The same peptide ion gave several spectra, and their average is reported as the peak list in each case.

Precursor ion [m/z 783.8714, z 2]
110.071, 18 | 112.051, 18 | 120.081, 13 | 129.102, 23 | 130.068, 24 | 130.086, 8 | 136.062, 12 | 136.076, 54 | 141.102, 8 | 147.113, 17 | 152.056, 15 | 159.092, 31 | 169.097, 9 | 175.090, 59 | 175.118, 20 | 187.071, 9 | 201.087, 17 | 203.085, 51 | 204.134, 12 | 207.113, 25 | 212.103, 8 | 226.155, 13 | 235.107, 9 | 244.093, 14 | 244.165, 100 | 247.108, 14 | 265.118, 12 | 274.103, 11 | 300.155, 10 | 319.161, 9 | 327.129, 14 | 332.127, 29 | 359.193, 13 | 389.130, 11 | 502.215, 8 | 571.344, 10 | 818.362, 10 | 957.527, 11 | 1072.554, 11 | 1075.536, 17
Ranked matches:
1. MAEYDSGEIVIDPK 99%
Mods: none
Formula: C68H107N15O25S
Monoisotopic mass: 1565.7283 Da
Cleavages seen: 8 of 13
Order not shown by the fragments: M1-A2, S6-I9, V10-I11
Ions assigned:
147.113	y1
244.165	y2
359.193	y3
571.344	y5
957.527	y9
1072.554	y10
203.085	b2
332.127	b3
129.102	y1-H2O
130.086	y1-NH3
226.155	y2-H2O
175.090	a2
187.071	internal-GE
201.087	internal-AE
274.103	internal-SGE
300.155	internal-GEI
389.130	internal-DSGE
136.076	Y immonium

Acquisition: Species of origin: Escherichia coli. Acquired with HCD fragmentation.